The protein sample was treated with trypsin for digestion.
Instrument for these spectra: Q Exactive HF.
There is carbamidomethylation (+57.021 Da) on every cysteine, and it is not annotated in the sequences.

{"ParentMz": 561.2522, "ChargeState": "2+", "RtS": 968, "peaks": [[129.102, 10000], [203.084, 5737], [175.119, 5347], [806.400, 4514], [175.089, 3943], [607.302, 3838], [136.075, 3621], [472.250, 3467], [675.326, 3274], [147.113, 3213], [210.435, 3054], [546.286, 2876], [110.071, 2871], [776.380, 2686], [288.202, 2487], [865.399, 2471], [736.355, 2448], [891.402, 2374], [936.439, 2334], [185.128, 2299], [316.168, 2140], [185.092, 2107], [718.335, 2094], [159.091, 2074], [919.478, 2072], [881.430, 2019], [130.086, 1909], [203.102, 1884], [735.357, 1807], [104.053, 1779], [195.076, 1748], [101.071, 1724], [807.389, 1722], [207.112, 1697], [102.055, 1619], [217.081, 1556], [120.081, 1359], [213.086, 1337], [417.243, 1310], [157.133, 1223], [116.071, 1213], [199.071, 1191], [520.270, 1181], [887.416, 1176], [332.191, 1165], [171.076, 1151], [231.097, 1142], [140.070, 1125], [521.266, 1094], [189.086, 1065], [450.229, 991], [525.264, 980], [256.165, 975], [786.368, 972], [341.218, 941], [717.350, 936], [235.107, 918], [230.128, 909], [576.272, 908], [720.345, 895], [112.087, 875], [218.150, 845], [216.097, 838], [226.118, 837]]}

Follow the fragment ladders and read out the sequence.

The precursor at m/z 561.2522, charge 2+, has a neutral mass of 1120.490 Da.

Reading from the C-terminal end, the y series starts at water plus a proton (19.018):
y1 175.119: +156.101 = R
y2 288.202: +113.083 = L/I
y3 417.243: +129.041 = E
y4 546.286: +129.043 = E
y5 675.326: +129.040 = E
y6 776.380: +101.054 = T
y7 891.402: +115.022 = D
Delta (MH+ - last y): 230.10 = possibly E + T, or M + V

Together the steps give <gap 230.10>DTEEELR, with each open stretch written as its mass. I and L are not distinguished.

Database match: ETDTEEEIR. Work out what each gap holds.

- ET: calculated 230.090, observed 230.10
The peptide's calculated mass is 1120.488 Da.

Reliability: 0.99
Annotated peaks:
102.06: a1+
112.09: R-NH3 immonium
175.12: y1+
203.10: a2+
213.09: b2-H2O+
231.10: b2+
288.20: y2+
417.24: y3+
546.29: y4+
675.33: y5+
776.38: y6+
891.40: y7+
Looks chimeric with: MALAQSSTNAK (2+), giving y1+ 147.11, b2+ 203.08, y2+ 218.15, b3+ 316.17, y3+ 332.19, y5+ 520.27, y6+ 607.30, y7+ 735.36, y8+ 806.40, y9+ 919.48